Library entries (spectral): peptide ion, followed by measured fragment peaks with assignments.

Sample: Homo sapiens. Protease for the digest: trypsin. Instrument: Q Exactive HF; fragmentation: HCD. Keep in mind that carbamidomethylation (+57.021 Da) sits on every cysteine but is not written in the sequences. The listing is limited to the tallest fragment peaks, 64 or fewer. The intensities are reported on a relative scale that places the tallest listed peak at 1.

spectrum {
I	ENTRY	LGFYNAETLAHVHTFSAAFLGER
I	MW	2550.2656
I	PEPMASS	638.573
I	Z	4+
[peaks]
177.102, 0.42 (internal GF-28)
183.149, 0.13
186.087, 0.18 (internal NA)
191.118, 0.12
205.097, 0.14 (internal GF)
209.103, 0.15 (internal AH)
211.144, 0.12
221.129, 0.11
233.092, 0.14
233.165, 0.15
237.135, 0.16 (internal HV)
244.165, 0.10
256.202, 0.32
258.162, 0.15
278.113, 0.41 (internal YN)
283.144, 0.42 (internal FY-28)
311.138, 0.12 (internal FY)
315.129, 0.10 (internal NAE)
318.180, 0.25 (b3)
321.202, 0.15
332.192, 0.11
344.153, 0.13 (y3-17)
349.151, 0.12 (internal YNA)
361.183, 1.00 (y3)
423.234, 0.10 (internal TLAH)
425.180, 0.10 (internal FYN)
431.260, 0.17
474.267, 0.73 (y4)
609.309, 0.10 (b11^2)
618.310, 0.14 (y11^2)
621.336, 0.73 (y5)
623.317, 0.13
641.399, 0.67
659.357, 0.10
669.865, 0.19
692.372, 0.53 (y6)
726.414, 0.16
727.862, 0.12 (y13-17^2)
736.370, 0.21 (y13^2)
737.363, 0.12
755.376, 0.12
763.407, 0.35 (y7)
771.889, 0.22 (y14^2)
785.415, 0.27
828.436, 0.16 (y15^2)
836.416, 0.12
850.439, 0.65 (y8)
869.953, 0.11 (y16-18^2)
878.960, 0.30 (y16^2)
934.478, 0.18 (y17-18^2)
943.481, 0.25 (y17^2)
974.482, 0.13
979.001, 0.28 (y18^2)
991.505, 0.14
997.507, 0.32 (y9)
1027.516, 0.15 (y19-17^2)
1036.022, 0.30 (y19^2)
1098.555, 0.37 (y10)
1117.549, 0.11 (y20^2)
1118.566, 0.10
1217.600, 0.12 (b11)
1235.615, 0.72 (y11)
1334.687, 0.26 (y12)
1471.751, 0.12 (y13)
}
Estimated confidence: 0.99

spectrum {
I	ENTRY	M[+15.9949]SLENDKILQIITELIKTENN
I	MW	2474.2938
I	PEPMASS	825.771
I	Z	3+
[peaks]
197.129, 0.16 (internal IT-18)
199.180, 0.22 (internal IL-28)
203.102, 0.16 (internal TE-28)
207.080, 0.19 (a2)
214.155, 0.13 (internal LQ-28)
215.139, 0.20 (internal IT)
227.174, 0.11 (internal IL)
230.077, 0.17 (y2-17)
231.097, 0.50 (internal TE)
235.074, 0.57 (b2)
242.150, 0.37 (internal LQ)
242.186, 0.19 (internal KI)
243.132, 0.14 (internal LE)
247.103, 0.27 (y2)
310.212, 0.14
326.171, 0.12 (internal ITE-18)
344.181, 0.64 (internal ITE)
348.158, 0.47 (b3)
355.233, 0.14 (internal ILQ)
429.271, 0.11
457.266, 0.44 (internal IITE)
474.228, 0.16 (b8^2)
477.195, 0.25 (b4)
516.775, 0.11
530.770, 0.13 (b9^2)
570.349, 0.12
571.233, 0.14
572.296, 0.13
580.803, 0.11
585.361, 0.12
586.284, 0.22 (b10-17^2)
588.262, 0.26 (y5-17)
594.799, 0.61 (b10^2)
605.287, 1.00 (y5)
637.346, 0.14
651.341, 0.33 (b11^2)
686.408, 0.15
701.346, 0.17 (y6-17)
706.270, 0.20 (b6)
712.396, 0.13
713.387, 0.15
718.372, 0.78 (y6)
814.432, 0.18 (y7-17)
815.448, 0.15
831.456, 0.41 (y7)
834.352, 0.15
841.455, 0.14
883.450, 0.10 (b8-64)
929.475, 0.14
943.484, 0.11
947.447, 0.45 (b8)
954.520, 0.15
960.500, 0.30 (y8)
1043.535, 0.15 (y9-18)
1044.523, 0.23 (y9-17)
1058.483, 0.10
1060.530, 0.38 (b9)
1061.544, 0.88 (y9)
1124.589, 0.12 (b10-64)
1157.607, 0.12 (y10-17)
1173.617, 0.13
1174.632, 0.32 (y10)
1188.592, 0.50 (b10)
1301.676, 0.20 (b11)
}
Estimated confidence: 0.99